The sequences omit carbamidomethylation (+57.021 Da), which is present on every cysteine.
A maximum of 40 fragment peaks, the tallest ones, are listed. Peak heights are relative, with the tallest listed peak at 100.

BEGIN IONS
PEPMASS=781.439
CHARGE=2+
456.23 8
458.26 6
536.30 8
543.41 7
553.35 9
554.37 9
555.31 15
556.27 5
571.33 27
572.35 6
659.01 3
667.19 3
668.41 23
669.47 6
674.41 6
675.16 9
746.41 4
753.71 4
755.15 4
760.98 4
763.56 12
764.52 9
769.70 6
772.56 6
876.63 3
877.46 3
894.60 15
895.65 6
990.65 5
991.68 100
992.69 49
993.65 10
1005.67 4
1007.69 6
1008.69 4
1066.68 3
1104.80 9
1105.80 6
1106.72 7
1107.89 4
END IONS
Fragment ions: y8 991.68, y8 isotope 992.69, b5 571.33, y5 or b6 668.41, y7 or b8 894.60, y4 555.31, b7-H2O or y6-H2O 763.56, b5-NH3 554.37, b5-H2O 553.35, y9 1104.80, y3 456.23, a5 543.41, b10 1106.72, parent-H2O++ 772.56, b9 1007.69, b4 458.26, y9 isotope 1105.80, y11++ 674.41, b5 isotope 572.35, y4 isotope 556.27, b9-NH3 990.65, b9 isotope 1008.69, b10 isotope 1107.89
Top candidate: LTDQLPLIIVCDR[Label:13C(6)]
Confidence: 99%
Competing matches: nothing close
Chemical formula: C62[13C]6H118N18O21S | Explained intensity: 79% | Backbone bonds with an ion: 5 of 12 | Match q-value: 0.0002 | Neutral mass: 1560.863 Da

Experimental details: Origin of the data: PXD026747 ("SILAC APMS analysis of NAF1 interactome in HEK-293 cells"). The origin of the sample is Homo sapiens. Sample details: strain: Flp-In T-REx 293; material: cells; time: 3 h induction. The proteins had been digested by trypsin. Data were collected on LTQ Orbitrap Elite. Expect fragment mass errors of up to 0.5 m/z.